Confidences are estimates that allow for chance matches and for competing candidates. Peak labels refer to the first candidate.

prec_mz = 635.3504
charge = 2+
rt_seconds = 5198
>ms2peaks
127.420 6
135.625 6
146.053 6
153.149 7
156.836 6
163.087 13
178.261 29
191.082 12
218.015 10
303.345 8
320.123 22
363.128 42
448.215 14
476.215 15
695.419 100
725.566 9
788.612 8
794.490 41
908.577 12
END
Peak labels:
695.419	y6
794.490	y7 +V
191.082	b1 +[+43.0058]-F
363.128	b3 +GD
476.215	b4 +I
163.087	a1
Call: [+43.0058]-FGDIVPVNLPR
Reliability: low, 40%
Observed mass: 1268.686 Da

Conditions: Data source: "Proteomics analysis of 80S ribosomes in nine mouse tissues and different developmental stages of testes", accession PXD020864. Sampled organism(s): Mus musculus. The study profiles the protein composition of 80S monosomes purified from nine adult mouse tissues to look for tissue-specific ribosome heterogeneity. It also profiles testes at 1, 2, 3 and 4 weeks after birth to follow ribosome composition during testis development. Sample details: material: liver; time: adult; extract: 80S ribosome (monosome) proteins. Digestion protease: trypsin. Run on Orbitrap Fusion Lumos, fragmented with HCD.